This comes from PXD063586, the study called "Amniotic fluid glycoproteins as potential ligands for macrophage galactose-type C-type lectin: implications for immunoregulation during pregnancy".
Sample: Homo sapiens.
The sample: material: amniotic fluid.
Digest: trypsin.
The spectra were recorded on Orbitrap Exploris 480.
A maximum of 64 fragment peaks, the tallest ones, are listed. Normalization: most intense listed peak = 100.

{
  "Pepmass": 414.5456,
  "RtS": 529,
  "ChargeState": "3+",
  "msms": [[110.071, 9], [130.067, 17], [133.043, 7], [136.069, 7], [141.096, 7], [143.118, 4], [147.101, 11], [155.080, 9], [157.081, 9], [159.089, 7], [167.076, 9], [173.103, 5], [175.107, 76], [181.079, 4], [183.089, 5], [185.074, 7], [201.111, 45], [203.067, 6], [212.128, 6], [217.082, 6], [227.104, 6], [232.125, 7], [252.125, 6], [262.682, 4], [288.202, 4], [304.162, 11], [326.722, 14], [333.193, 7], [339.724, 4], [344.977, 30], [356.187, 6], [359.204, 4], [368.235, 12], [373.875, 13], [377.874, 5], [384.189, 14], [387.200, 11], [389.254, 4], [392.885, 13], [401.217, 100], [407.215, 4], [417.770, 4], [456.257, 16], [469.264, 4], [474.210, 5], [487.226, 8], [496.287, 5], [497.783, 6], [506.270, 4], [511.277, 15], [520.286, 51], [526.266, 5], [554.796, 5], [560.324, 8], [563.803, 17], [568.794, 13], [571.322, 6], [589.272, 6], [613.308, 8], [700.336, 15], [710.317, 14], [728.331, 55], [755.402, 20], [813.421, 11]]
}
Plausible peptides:
1) DSNR(+14.02)PSGIPER, medium, 70%
2) none of these, very low, 30%
Measured neutral mass: 1240.615 Da
Explained peaks: [(401.217, "y3"), (728.331, "b7"), (520.286, "y9^2+"), (201.111, "y3^2+"), (755.402, "y7"), (563.803, "y10^2+"), (700.336, "a7"), (511.277, "y9-H2O^2+"), (710.317, "b7-H2O"), (384.189, "y3-NH3"), (304.162, "y2"), (487.226, "b4"), (571.322, "y5"), (203.067, "b2"), (227.104, "int PE"), (554.796, "y10-H2O^2+"), (496.287, "y4-H2O")]